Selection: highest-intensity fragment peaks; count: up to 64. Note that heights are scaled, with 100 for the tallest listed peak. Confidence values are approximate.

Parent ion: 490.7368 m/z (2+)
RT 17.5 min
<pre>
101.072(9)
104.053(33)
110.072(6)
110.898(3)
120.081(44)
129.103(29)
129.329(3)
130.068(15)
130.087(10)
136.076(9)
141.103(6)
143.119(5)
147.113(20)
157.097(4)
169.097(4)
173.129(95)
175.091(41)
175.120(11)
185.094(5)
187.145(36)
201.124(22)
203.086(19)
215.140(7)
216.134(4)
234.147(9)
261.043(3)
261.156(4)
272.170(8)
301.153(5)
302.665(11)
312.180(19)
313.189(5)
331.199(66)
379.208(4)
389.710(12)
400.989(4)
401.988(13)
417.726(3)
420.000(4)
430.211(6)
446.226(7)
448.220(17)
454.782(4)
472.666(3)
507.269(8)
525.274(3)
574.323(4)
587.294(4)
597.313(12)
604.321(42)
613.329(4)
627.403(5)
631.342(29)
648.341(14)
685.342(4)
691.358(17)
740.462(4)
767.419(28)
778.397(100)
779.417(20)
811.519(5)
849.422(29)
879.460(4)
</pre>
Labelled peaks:
101.072 imm Q
104.053 imm M
120.081 imm F
175.091 a2
175.120 y1
203.086 b2
302.665 y5++
379.208 y3
430.211 int. PQFG
507.269 y4
587.294 y5-NH3
604.321 y5
691.358 y6
778.397 y7
849.422 y8
Peptide call: MASSPQFGR, 99%
Mass error: +4.6 ppm
Matched intensity: 38%
Bond coverage: 7 of 8
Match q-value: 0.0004
Organism: Saccharomyces cerevisiae
Observed mass: 979.459 Da
Specificity: one end was not made by the enzyme

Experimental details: Species: Saccharomyces cerevisiae. The sample: material: mitochondria; genotype: fmp40 deletion; method: Orbitrap Exploris 480, DDA positive mode. Digestion: trypsin. The fragmentation method was HCD.